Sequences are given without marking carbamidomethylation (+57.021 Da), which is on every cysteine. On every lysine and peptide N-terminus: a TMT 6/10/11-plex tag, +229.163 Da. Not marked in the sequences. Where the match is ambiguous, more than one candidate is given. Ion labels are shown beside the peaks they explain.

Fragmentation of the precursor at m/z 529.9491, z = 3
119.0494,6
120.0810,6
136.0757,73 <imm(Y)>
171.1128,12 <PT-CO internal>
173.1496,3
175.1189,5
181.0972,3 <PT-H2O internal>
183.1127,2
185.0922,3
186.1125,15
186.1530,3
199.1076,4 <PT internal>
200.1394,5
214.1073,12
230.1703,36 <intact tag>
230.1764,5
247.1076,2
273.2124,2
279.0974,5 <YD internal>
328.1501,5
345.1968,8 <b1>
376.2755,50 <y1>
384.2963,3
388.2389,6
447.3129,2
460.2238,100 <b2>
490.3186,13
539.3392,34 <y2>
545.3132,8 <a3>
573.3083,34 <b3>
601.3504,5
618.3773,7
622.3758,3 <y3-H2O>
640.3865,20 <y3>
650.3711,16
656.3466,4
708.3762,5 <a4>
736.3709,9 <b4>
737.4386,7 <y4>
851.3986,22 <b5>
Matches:
* DDIYDPTYK	99%
Calculated mass: 1586.8234 Da
Precursor mass error: +1.3 ppm
Residues the ladder does not order: none

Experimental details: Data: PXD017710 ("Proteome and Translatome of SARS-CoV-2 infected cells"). This one is from Homo sapiens. Recorded for this sample: run type: fraction series; material: cells; fraction: 2. Digested with trypsin. Mass spectrometer Q Exactive HF, fragmentation HCD.